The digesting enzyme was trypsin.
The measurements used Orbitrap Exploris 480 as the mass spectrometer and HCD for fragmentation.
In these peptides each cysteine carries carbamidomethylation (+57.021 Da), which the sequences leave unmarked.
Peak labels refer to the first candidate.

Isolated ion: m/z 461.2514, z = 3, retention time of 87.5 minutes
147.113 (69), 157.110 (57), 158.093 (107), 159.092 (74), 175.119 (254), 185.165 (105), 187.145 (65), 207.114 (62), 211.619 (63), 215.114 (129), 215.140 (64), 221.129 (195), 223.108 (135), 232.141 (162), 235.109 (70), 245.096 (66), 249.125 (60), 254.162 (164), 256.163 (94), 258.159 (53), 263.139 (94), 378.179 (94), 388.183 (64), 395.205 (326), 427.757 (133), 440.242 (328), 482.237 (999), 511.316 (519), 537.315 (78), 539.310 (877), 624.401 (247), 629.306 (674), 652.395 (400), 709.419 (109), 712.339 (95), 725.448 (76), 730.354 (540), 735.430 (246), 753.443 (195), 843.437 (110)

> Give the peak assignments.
{"y1 +R": 175.119, "y2 +G": 232.141, "y3 +Y": 395.205, "y4 +S": 482.237, "y5 +F": 629.306, "y6 +T": 730.354, "y7 +L": 843.437, "b2 +RP": 254.162, "b3 +W": 440.242, "b4 +V": 539.310, "b5 +L": 652.395, "b6 +T": 753.443, "y1-H2O": 157.110, "y1-NH3": 158.093, "y2-NH3": 215.114, "y3-NH3": 378.179, "y6-H2O": 712.339, "b3-H2O 2+": 211.619, "b6-H2O": 735.430, "a4": 511.316, "a5": 624.401, "a6": 725.448, "int(LT-CO)": 187.145, "int(FS-CO)": 207.114, "int(LT)": 215.140, "int(TF-CO)": 221.129, "int(FS)": 235.109, "int(TF)": 249.125, "imm W": 159.092}

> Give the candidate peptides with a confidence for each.
RPWVLTFSYGR
Posterior probability: 99%

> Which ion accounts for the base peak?
m/z 482.237 is identified as y4, representing the last 4 residues (SYGR), charge 1+.

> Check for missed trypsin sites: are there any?
Zero missed sites.

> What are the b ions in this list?
b2, b3, b4, b5 and b6.